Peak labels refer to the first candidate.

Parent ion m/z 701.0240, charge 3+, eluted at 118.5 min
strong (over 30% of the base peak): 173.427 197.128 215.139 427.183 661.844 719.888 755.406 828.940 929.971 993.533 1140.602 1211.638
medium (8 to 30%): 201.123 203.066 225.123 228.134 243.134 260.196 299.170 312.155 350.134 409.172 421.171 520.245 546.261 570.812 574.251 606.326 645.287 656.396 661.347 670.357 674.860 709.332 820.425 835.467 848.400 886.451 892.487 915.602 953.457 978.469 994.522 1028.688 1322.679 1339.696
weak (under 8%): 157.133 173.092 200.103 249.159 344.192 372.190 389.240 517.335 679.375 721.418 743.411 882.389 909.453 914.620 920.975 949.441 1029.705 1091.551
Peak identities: 260.20 = y2, 389.24 = y3, 517.34 = y4, 721.42 = y6, 835.47 = y7, 892.49 = y8, 993.53 = y9, 1140.60 = y10, 570.81 = y10^2, 1211.64 = y11, 606.33 = y11^2, 1339.70 = y12, 670.36 = y12^2, 719.89 = y13^2, 755.41 = y14^2, 828.94 = y15^2, 886.45 = y16^2, 929.97 = y17^2, 243.13 = b2, 1322.68 = y12-17, 661.35 = y12-18^2, 661.84 = y12-17^2, 820.43 = y15-17^2, 920.98 = y17-18^2, 225.12 = b2-18, 312.16 = b3-18, 427.18 = b4-18, 574.25 = b5-18, 645.29 = b6-18, 848.40 = b16-17^2, 215.14 = a2, 200.10 = int(QA), 201.12 = int(IS), 203.07 = int(SD), 228.13 = int(VQ), 299.17 = int(AVQ), 350.13 = int(SDF), 421.17 = int(SDFA)
Potential peptides:
  EISDFAVQAFTGNGFKEIK [0.99]
PTMs: none; Cleavages seen: 15 of 18; From protein: Alkyl hydroperoxide reductase C (ahpC, A0ABV1DC59); Stretches of unproven order: E1-I2, G14-F15, I18-K19

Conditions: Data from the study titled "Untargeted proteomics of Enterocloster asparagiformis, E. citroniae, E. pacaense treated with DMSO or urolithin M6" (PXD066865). The sample: material: cell lysate; treatment: vehicle (DMSO); time: 4 h. The peptides result from digestion with trypsin. The spectra were recorded on Orbitrap Fusion.